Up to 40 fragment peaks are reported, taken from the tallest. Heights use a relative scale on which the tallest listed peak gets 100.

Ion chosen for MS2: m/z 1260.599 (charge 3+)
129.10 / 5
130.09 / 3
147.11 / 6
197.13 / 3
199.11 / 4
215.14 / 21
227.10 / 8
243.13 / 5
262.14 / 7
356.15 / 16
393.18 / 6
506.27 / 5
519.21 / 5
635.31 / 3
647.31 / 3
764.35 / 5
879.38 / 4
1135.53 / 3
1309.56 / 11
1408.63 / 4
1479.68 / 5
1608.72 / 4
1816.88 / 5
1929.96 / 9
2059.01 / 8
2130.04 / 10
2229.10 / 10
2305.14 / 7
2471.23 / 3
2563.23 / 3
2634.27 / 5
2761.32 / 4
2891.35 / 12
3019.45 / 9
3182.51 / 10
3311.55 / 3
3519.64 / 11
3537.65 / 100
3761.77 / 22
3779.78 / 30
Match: EIPEEYKEQAEELRNSLIEAVC[+71.0371]E[+14.0157]LDEELMDK, low
Precursor neutral mass: 3778.775 Da
Interpreted peaks:
129.10 / 5 <y1-H2O>
130.09 / 3 <y1-NH3>
147.11 / 6 <y1>
197.13 / 3 <unknown>
199.11 / 4 <internal-PE-CO>
215.14 / 21 <a2>
227.10 / 8 <internal-PE>
243.13 / 5 <b2>
262.14 / 7 <y2>
356.15 / 16 <internal-PEE>
393.18 / 6 <y3>
506.27 / 5 <y4>
519.21 / 5 <internal-PEEY>
635.31 / 3 <y5>
647.31 / 3 <internal-PEEYK>
764.35 / 5 <y6>
879.38 / 4 <y7>
1135.53 / 3 <y9>
1309.56 / 11 <y10>
1408.63 / 4 <y11>
1479.68 / 5 <y12>
1608.72 / 4 <y13>
1816.88 / 5 <y15-H2O>
1929.96 / 9 <unknown>
2059.01 / 8 <b17>
2130.04 / 10 <unknown>
2229.10 / 10 <unknown>
2305.14 / 7 <y19>
2471.23 / 3 <b21>
2563.23 / 3 <y21>
2634.27 / 5 <y22>
2761.32 / 4 <unknown>
2891.35 / 12 <y24>
3019.45 / 9 <y25>
3182.51 / 10 <y26>
3311.55 / 3 <y27>
3519.64 / 11 <y29-H2O>
3537.65 / 100 <y29>
3761.77 / 22 <unknown>
3779.78 / 30 <precursor>

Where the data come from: Organism(s): Bacillus subtilis subsp. subtilis str. 168. Sample conditions: strain: 168. Protease: trypsin. Spectrometer: Q Exactive.